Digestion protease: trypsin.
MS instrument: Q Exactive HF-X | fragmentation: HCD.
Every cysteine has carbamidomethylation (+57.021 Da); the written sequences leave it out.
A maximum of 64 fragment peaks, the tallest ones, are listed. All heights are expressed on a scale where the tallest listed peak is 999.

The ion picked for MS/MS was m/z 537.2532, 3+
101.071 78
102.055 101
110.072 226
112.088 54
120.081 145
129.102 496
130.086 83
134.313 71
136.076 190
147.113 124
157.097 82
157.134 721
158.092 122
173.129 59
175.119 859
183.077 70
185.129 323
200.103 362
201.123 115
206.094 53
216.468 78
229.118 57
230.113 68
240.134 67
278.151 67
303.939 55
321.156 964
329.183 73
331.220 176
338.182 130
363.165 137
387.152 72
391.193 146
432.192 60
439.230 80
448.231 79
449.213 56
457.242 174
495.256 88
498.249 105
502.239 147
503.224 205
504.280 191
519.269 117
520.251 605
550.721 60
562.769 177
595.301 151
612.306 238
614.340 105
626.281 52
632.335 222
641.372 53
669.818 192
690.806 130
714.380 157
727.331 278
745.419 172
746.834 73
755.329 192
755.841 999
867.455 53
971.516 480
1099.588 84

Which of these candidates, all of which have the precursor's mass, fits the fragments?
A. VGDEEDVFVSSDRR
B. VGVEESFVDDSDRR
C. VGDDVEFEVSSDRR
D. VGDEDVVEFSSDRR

The answer is C. Matched ions (b and y): 6 for A, 5 for B, 10 for C and 7 for D.

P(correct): 99%
Annotated peaks: {"175.119": "y1", "331.220": "y2", "498.249": "y8^2", "562.769": "y9^2", "612.306": "y10^2", "669.818": "y11^2", "727.331": "y12^2", "755.841": "y13^2", "157.097": "b2", "387.152": "b4", "158.092": "y1-NH3", "746.834": "y13-H2O^2", "129.102": "a2", "102.055": "imm E", "112.088": "imm R-NH3", "120.081": "imm F"}